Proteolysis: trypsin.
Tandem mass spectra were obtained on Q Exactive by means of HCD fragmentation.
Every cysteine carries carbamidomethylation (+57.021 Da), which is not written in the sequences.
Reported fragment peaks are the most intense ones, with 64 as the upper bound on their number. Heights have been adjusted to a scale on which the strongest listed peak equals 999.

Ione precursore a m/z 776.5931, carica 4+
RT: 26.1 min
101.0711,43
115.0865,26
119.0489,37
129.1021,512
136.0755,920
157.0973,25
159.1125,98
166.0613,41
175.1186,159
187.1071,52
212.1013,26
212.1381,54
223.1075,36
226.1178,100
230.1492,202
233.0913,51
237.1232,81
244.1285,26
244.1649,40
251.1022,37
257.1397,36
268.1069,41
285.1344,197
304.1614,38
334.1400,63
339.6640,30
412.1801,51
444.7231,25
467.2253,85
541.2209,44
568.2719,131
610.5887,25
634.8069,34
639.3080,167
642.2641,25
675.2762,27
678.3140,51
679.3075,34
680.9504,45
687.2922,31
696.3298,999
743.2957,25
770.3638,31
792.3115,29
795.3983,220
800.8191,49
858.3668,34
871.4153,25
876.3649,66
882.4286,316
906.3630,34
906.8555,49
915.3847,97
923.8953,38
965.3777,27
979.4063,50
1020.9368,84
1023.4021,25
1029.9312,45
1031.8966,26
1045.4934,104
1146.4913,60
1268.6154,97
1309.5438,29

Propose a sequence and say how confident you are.
TKPQGEETCYDKYNDQTYSVGATYER
P(correct): 98%
Competing matches: none found

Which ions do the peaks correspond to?
175.1186 y_1, 304.1614 y_2, 467.2253 y_3, 568.2719 y_4, 639.3080 y_5, 696.3298 y_6, 795.3983 y_7, 882.4286 y_8, 1045.4934 y_9, 230.1492 b_2, 770.3638 b_7, 871.4153 b_8, 1309.5438 b_11, 915.3847 b_15++, 610.5887 b_15+++, 979.4063 b_16++, 1029.9312 b_17++, 678.3140 y_6-H2O, 679.3075 y_6-NH3, 339.6640 y_6-H2O++, 212.1381 b_2-H2O, 1020.9368 b_17-H2O++, 129.1021 int VG-CO, 157.0973 int VG, 159.1125 int SV-CO, 187.1071 int SV, 223.1075 int YS-CO, 226.1178 int PQ, 233.0913 int YS-H2O, 244.1285 int DK, 251.1022 int YS, 412.1801 int PQGE, 541.2209 int PQGEE, 101.0711 Imm-Q, 136.0755 Imm-Y

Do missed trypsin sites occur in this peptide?
Number missed: 1, directly after K12.

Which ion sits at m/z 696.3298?
The signal at m/z 696.3298 is annotated y_6: the last 6 residues (GATYER), charge 1+.

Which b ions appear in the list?
b2, b7, b8, b11, b15, b16 and b17.

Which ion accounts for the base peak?
The ion y_6 gives the peak at m/z 696.3298; it corresponds to the last 6 residues (GATYER), charge 1+.